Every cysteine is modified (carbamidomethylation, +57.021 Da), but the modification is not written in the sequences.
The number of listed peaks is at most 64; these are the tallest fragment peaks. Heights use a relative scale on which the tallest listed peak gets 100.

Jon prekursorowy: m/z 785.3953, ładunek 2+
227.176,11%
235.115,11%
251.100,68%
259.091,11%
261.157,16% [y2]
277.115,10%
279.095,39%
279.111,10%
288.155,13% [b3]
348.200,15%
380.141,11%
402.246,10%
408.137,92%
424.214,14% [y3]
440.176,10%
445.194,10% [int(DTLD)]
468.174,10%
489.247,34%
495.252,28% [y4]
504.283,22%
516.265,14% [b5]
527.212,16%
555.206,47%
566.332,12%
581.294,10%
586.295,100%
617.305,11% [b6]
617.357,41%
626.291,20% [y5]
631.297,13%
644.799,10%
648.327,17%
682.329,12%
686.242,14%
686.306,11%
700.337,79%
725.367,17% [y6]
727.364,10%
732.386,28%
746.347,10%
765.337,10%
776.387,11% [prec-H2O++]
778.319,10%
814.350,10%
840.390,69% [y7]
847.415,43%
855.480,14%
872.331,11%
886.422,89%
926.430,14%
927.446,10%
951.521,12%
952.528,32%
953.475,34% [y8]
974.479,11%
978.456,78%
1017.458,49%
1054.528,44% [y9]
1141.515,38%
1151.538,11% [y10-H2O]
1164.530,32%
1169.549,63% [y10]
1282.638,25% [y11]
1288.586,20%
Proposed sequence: SSILDTLDVMAYNK
Estimated probability: 0.99
Alternatives: none
Molecular formula: C68H112N16O24S; Theoretical neutral mass: 1568.7756 Da; Precursor error: +0.3 ppm; Explained intensity: 24%; Protein match: Beta-hexosaminidase subunit alpha (HEXA, P06865); Protein positions: 184-197; Protein's organism: Homo sapiens; Neutral mass: 1568.776 Da; Cleavage: one end was not made by the enzyme

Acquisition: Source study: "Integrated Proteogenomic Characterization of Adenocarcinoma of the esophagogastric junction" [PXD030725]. Origin (species): Homo sapiens. Sample details: material: esophagogastric junction tissue. Proteolytic enzyme: trypsin. The mass spectrometer was autoflex.